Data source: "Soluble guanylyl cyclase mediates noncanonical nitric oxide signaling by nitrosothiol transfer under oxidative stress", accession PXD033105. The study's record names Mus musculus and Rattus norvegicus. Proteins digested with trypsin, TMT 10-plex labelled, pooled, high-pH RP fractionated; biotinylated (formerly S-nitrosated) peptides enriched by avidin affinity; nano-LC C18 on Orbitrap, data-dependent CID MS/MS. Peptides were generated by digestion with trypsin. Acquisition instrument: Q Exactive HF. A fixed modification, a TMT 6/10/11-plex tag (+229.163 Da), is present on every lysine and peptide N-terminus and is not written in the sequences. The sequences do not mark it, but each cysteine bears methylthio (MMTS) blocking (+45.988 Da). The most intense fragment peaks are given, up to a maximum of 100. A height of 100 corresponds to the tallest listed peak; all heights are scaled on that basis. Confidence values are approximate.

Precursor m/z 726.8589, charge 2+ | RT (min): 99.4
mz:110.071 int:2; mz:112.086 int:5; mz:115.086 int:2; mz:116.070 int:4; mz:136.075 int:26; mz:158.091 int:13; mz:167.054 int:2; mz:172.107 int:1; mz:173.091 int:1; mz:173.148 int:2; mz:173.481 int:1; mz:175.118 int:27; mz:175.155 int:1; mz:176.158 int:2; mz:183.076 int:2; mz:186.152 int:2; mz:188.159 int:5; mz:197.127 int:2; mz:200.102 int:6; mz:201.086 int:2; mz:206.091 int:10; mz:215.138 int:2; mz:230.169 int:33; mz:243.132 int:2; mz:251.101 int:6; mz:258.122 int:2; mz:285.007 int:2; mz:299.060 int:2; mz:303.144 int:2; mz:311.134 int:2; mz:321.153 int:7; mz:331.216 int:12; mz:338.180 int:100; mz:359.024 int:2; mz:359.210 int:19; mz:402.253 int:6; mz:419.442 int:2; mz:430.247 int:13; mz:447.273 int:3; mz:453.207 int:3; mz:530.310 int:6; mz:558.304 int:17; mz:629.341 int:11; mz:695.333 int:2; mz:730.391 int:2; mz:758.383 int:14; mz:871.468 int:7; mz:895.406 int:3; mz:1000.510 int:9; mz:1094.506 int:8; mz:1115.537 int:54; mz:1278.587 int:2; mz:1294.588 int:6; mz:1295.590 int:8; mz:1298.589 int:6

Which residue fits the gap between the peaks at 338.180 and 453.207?
A gap of 115.027 fits aspartate (D), residue mass 115.027.

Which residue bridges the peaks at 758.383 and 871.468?
The peaks are 113.085 apart, matching leucine or isoleucine (L/I) with residue mass 113.084.

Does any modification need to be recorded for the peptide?
No.

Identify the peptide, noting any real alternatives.
EAQAELEDYR [0.99]

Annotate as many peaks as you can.
imm R-NH3 112.086
imm Y 136.075
y(1)-NH3 158.091
AQ-CO internal 172.107
AE-CO internal 173.091
y(1) 175.118
AE-H2O internal 183.076
AQ internal 200.102
AE internal 201.086
EL-CO internal 215.138
cleaved tag 230.169
EL internal 243.132
y(2)-NH3 321.153
a(1) 331.216
y(2) 338.180
b(1) 359.210
a(2) 402.253
b(2) 430.247
y(3) 453.207
a(3) 530.310
b(3) 558.304
b(4) 629.341
y(5) 695.333
a(5) 730.391
b(5) 758.383
b(6) 871.468
y(7) 895.406
b(7) 1000.510
y(9) 1094.506
b(8) 1115.537
b(9) 1278.587